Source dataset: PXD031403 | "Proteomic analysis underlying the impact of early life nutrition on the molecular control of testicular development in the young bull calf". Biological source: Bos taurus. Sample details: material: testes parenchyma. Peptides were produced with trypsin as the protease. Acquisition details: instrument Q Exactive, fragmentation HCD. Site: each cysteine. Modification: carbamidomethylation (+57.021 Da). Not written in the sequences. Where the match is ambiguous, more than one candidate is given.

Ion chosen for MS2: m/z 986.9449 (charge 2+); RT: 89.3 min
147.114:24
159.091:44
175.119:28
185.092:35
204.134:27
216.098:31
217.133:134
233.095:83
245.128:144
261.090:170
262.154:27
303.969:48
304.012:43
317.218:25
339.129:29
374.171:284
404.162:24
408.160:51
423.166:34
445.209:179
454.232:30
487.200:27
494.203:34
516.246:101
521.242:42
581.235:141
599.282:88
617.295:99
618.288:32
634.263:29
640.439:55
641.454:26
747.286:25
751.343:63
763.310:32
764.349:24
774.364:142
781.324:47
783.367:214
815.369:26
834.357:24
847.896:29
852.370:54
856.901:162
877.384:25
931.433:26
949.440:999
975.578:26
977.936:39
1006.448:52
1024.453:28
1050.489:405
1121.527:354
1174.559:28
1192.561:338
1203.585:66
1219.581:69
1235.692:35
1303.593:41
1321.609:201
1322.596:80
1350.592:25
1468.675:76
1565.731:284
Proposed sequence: unidentified
Neutral mass: 1971.875 Da